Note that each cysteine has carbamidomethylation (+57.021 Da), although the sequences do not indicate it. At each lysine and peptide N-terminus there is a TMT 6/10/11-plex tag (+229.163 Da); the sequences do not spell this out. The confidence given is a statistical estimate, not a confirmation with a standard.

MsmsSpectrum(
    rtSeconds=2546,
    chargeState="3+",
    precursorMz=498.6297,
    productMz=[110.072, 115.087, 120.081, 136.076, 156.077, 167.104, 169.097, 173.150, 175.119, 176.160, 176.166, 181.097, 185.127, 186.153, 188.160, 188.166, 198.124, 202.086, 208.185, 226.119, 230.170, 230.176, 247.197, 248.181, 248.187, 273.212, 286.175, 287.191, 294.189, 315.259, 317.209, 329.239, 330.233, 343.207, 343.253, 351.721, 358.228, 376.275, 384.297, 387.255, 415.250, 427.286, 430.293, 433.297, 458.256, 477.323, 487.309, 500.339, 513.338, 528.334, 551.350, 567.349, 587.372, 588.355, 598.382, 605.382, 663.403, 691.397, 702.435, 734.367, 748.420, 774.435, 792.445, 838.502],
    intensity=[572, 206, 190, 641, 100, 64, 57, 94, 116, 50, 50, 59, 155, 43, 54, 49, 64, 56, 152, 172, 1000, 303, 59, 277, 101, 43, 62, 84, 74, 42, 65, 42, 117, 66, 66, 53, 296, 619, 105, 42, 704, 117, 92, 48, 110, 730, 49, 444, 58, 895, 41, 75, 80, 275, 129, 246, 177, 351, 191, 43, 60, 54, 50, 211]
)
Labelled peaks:
136.076 imm. Y
198.124 int(PQ-CO)
226.119 int(PQ)
230.170 whole tag
294.189 y3-H2O^2
330.233 a1
343.207 y4-NH3^2
351.721 y4^2
358.228 b1
376.275 y1
387.255 a2
415.250 b2
477.323 y2
500.339 a3
528.334 b3
587.372 y3-H2O
588.355 y3-NH3
605.382 y3
663.403 a4
691.397 b4
702.435 y4
774.435 b5-H2O
792.445 b5
Suggested sequence: QGLYTPQTK - 99%
Calculated mass: 1492.8655 Da
Mass error: +1.2 ppm
Intensity explained: 63%
Cleavages seen: 8 of 8
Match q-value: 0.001
Protein's organism: Homo sapiens
Measured neutral mass: 1492.867 Da
Residues the ladder does not order: none

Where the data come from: The sample originates from Homo sapiens. The digestion used trypsin. Recorded with HCD fragmentation (instrument: Q Exactive HF).